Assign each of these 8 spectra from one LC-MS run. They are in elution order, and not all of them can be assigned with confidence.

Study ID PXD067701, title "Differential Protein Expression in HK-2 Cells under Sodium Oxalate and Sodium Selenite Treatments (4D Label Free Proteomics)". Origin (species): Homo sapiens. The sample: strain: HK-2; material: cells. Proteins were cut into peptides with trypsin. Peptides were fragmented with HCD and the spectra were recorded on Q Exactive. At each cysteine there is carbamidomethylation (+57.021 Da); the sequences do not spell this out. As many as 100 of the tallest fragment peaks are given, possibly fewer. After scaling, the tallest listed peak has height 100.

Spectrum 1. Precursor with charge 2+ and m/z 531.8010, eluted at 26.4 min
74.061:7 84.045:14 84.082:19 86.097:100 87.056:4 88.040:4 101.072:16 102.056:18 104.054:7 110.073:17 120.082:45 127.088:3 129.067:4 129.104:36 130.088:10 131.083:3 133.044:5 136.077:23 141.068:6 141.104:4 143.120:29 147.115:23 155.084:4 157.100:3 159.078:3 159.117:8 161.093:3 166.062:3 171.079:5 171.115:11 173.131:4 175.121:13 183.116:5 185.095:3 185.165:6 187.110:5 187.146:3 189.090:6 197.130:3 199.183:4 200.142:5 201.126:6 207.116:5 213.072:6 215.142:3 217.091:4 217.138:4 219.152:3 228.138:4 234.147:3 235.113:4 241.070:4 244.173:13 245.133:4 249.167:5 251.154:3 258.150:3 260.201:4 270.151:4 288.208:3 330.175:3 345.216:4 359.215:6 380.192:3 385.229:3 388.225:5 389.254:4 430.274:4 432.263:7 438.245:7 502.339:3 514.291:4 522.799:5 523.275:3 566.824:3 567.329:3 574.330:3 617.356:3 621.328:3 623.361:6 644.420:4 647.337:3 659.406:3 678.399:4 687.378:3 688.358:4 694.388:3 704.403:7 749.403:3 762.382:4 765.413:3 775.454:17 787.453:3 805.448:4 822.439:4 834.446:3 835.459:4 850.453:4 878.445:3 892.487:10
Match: GISTSDIITR
Confidence: 85%
Calculated mass: 1061.5717 Da
Mass error: +14.8 ppm
Share of listed intensity explained: 28%
Order not fixed by the main ion series: G1-I2, I8-T9
Peaks accounted for: 86.097 (imm. L/I), 143.120 (a(2)+), 175.121 (y(1)+), 171.115 (b(2)+), 892.487 (y(8)+), 74.061 (imm. T), 704.403 (y(6)+), 522.799 (precursor-H2O++), 805.448 (y(7)+), 389.254 (y(3)+), 88.040 (imm. D), 787.453 (y(7)-H2O+), 523.275 (precursor-NH3++), 687.378 (y(6)-NH3+), 502.339 (y(4)+), 617.356 (y(5)+), 258.150 (b(3)+)

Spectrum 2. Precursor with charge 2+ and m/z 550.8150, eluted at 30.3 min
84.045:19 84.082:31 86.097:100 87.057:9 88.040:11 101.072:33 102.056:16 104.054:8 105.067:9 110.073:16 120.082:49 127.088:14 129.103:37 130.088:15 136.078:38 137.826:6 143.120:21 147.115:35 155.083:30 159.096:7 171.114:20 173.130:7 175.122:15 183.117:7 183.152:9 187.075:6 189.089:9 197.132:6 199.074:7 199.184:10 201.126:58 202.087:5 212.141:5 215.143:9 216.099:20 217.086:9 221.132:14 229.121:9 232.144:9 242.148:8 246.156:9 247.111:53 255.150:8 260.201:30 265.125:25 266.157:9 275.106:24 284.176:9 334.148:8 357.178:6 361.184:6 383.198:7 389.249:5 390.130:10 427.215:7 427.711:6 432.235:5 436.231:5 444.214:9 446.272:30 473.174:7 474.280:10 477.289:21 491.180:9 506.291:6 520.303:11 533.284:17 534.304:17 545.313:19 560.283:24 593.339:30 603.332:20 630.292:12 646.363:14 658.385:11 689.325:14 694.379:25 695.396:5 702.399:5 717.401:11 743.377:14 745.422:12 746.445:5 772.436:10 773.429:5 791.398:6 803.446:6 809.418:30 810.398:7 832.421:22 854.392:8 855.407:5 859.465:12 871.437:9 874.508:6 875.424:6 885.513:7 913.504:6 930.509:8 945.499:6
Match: GLANSLAIEGR
Confidence: 90%
Calculated mass: 1099.5986 Da
Mass error: +15.3 ppm
Share of listed intensity explained: 19%
Protein: Peroxisomal multifunctional enzyme type 2 (HSD17B4, P51659)
Position in protein: 173-183
Order not fixed by the main ion series: G1-L2, A7-I8
Peaks accounted for: 86.097 (imm. L/I), 143.120 (a(2)+), 171.114 (b(2)+), 84.045 (imm. E-H2O), 545.313 (y(5)+), 102.056 (imm. E), 175.122 (y(1)+), 745.422 (y(7)+), 859.465 (y(8)+), 658.385 (y(6)+), 87.057 (imm. N), 232.144 (y(2)+), 242.148 (b(3)+), 930.509 (y(9)+), 361.184 (y(3)+)

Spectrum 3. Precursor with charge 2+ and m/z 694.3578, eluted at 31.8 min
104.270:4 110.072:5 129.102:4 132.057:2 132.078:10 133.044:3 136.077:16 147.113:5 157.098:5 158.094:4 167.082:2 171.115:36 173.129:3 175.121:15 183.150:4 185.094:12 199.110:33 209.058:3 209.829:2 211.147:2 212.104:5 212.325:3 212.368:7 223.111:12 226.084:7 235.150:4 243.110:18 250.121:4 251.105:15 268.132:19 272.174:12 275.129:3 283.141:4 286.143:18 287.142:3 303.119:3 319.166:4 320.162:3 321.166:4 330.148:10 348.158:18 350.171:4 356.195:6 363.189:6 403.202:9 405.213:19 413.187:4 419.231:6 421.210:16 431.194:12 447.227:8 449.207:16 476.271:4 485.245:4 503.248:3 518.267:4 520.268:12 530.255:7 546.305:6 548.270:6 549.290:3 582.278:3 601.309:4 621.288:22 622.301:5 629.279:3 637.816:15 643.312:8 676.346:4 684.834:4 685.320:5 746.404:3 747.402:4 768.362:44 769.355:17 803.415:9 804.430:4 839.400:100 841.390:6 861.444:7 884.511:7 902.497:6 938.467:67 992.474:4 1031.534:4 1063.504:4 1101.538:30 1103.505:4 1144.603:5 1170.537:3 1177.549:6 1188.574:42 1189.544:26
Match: LPNAMNAAEITDK
Confidence: 90%
Calculated mass: 1386.6813 Da
Mass error: +14.2 ppm
Share of listed intensity explained: 7%
Order not fixed by the main ion series: A8-E9, T11-D12
Peaks accounted for: 637.816 (y(12)++), 861.444 (y(8)+), 1177.549 (y(11)+), 363.189 (y(3)+), 147.113 (y(1)+), 676.346 (y(6)+), 476.271 (y(4)+), 129.102 (y(1)-H2O+), 1063.504 (y(10)+), 183.150 (a(2)+), 747.402 (y(7)+), 992.474 (y(9)+), 211.147 (b(2)+)

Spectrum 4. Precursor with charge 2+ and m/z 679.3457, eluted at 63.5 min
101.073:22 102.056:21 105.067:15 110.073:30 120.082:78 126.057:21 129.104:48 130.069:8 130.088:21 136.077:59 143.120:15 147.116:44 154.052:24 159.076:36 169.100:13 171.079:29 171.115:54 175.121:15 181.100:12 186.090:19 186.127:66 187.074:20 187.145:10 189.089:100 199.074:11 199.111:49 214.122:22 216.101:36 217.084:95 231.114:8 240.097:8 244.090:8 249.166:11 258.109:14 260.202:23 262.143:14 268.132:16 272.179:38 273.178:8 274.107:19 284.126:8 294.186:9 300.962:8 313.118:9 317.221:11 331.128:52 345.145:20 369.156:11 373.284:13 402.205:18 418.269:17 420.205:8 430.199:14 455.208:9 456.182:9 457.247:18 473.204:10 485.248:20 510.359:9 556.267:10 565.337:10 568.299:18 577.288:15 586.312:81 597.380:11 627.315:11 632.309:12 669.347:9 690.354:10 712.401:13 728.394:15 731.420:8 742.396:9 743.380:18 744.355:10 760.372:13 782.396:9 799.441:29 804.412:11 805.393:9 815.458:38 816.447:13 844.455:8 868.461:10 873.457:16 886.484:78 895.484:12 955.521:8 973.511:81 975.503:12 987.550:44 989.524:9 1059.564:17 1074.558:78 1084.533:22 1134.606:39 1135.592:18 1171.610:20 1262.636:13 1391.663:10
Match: DAPTSSSFFTGLK
Confidence: 99%
Calculated mass: 1356.6561 Da
Mass error: +15.2 ppm
Share of listed intensity explained: 32%
Protein: SH3 domain-binding protein 4 (SH3BP4, Q9P0V3)
Position in protein: 258-270
Order not fixed by the main ion series: D1-A2
Peaks accounted for: 586.312 (y(11)++), 973.511 (y(9)+), 886.484 (y(8)+), 1074.558 (y(10)+), 120.082 (imm. F), 129.104 (y(1)-H2O+), 147.116 (y(1)+), 159.076 (a(2)+), 799.441 (y(7)+), 260.202 (y(2)+), 130.088 (y(1)-NH3+), 1171.610 (y(11)+), 187.074 (b(2)+), 418.269 (y(4)+), 577.288 (y(11)-H2O++), 712.401 (y(6)+), 317.221 (y(3)+), 868.461 (y(8)-H2O+), 565.337 (y(5)+), 782.396 (y(7)-NH3+), 284.126 (b(3)+)

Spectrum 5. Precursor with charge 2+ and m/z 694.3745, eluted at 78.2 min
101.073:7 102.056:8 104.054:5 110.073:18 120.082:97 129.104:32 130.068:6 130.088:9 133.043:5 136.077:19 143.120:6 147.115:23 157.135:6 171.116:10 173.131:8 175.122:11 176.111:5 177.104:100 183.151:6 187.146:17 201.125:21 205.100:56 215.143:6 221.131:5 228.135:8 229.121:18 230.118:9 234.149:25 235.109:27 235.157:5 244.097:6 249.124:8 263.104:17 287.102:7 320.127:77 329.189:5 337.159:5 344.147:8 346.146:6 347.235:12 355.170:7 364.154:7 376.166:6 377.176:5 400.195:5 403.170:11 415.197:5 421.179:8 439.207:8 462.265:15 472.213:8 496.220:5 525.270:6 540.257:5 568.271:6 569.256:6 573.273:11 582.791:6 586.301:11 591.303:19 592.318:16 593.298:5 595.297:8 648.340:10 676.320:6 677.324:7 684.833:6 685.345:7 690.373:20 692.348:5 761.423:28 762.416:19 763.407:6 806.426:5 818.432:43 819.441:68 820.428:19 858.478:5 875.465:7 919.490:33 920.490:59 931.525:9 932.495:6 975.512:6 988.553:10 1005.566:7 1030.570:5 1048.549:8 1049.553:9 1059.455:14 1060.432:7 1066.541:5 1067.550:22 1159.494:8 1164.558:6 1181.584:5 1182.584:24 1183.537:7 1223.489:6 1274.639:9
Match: LGGGDGGILCEIVK
Confidence: 90%
Calculated mass: 1386.7177 Da
Mass error: +12.1 ppm
Share of listed intensity explained: 12%
Protein: Spermine synthase (SMS, P52788)
Position in protein: 197-210
Order not fixed by the main ion series: G4-D5, G7-I8, C10-V13
Peaks accounted for: 129.104 (y(1)-H2O+), 761.423 (y(6)+), 147.115 (y(1)+), 988.553 (y(9)+), 648.340 (y(5)+), 171.116 (b(2)+), 130.088 (y(1)-NH3+), 1274.639 (y(13)+), 931.525 (y(8)+), 228.135 (b(3)+), 102.056 (imm. E), 143.120 (a(2)+), 496.220 (b(7)-H2O+), 133.043 (imm. C(cam))

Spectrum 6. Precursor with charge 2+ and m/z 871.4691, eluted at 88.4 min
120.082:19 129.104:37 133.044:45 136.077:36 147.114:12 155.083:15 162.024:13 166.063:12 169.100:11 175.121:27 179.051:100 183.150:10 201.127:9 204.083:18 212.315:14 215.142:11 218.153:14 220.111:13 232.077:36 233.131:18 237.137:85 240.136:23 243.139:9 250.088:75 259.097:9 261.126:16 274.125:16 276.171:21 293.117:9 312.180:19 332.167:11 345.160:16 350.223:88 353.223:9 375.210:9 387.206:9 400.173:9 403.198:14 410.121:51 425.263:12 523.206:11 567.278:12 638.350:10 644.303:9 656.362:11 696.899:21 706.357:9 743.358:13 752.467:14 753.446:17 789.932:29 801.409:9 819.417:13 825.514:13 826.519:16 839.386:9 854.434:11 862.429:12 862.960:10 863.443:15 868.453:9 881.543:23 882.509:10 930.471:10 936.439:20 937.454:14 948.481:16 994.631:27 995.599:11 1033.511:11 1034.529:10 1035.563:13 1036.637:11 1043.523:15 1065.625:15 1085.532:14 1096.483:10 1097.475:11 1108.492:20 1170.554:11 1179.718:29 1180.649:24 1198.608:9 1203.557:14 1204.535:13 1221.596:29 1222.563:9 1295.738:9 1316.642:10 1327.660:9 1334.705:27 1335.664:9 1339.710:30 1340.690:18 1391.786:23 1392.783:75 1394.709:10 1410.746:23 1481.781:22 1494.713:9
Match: YPAACNALETLLIHR
Confidence: 99%
Calculated mass: 1740.8981 Da
Mass error: +14.6 ppm
Share of listed intensity explained: 18%
Protein: Delta-1-pyrroline-5-carboxylate synthase (ALDH18A1, P54886)
Position in protein: 608-622
Order not fixed by the main ion series: C5-N6, A7-E9, T10-L12
Peaks accounted for: 133.044 (imm. C(cam)), 136.077 (imm. Y), 1339.710 (y(11)+), 789.932 (y(14)++), 175.121 (y(1)+), 1410.746 (y(12)+), 1481.781 (y(13)+), 312.180 (y(2)+), 233.131 (a(2)+), 261.126 (b(2)+), 1065.625 (y(9)+), 752.467 (y(6)+), 403.198 (b(4)+), 425.263 (y(3)+), 332.167 (b(3)+), 862.960 (precursor-NH3++)

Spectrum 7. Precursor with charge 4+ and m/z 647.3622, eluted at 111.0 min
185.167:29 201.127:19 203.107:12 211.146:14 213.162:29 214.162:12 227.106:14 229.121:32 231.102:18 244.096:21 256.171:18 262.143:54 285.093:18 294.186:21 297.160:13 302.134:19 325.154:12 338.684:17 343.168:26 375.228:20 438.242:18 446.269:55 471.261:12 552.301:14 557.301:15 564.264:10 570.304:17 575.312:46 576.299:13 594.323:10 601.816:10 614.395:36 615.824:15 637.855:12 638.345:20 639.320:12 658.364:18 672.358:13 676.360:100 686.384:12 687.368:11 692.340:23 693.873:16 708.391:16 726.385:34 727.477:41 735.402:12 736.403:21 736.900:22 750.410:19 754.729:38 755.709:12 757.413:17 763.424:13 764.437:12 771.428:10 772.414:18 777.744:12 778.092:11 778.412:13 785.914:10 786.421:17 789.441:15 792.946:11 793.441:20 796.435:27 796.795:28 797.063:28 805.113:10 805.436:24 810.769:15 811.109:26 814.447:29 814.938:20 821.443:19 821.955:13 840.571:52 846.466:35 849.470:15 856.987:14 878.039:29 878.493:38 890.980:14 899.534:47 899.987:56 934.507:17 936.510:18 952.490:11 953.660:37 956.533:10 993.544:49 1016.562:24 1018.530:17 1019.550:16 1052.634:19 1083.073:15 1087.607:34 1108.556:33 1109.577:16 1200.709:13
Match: GVVEVTHDLQK(carb)HLAGLGLTEAIDK
Confidence: 80%
Peaks accounted for: 676.360 (y(6)+), 446.269 (y(4)+), 262.143 (y(2)+), 575.312 (y(5)+), 846.466 (y(8)+), 1087.607 (y(11)+), 814.447 (b(15)++), 811.109 (y(22)+++ isotope), 805.436 (b(15)-H2O++), 1016.562 (y(10)+), 375.228 (y(3)+), 750.410 (b(13)++), 256.171 (b(3)+), 772.414 (y(7)-NH3+), 338.684 (y(6)++), 786.421 (b(14)++ isotope), 693.873 (b(12)++), 557.301 (y(5)-H2O+), 810.769 (y(22)+++), 789.441 (y(7)+), 890.980 (b(17)-NH3++), 1200.709 (y(12)+), 777.744 (y(21)+++), 471.261 (y(9)-H2O++), 771.428 (y(7)-H2O+), 785.914 (b(14)++)

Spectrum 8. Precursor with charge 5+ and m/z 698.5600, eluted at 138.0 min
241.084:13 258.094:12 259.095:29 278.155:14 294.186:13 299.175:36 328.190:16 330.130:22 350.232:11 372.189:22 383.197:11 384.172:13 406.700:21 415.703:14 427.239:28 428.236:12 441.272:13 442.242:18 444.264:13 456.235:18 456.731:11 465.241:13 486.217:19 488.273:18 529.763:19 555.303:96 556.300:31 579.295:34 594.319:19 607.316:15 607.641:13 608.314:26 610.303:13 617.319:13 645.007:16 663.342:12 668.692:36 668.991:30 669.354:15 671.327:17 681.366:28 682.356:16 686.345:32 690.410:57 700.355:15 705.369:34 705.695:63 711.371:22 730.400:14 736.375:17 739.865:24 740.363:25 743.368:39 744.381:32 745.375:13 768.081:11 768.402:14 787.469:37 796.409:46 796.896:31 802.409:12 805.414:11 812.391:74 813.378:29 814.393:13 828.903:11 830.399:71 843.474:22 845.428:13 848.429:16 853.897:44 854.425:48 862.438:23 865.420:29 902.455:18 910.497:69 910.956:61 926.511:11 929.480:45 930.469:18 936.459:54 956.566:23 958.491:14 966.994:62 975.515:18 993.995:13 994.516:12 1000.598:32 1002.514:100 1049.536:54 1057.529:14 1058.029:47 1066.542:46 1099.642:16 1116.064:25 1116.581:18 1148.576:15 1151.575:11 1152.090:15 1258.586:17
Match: unassigned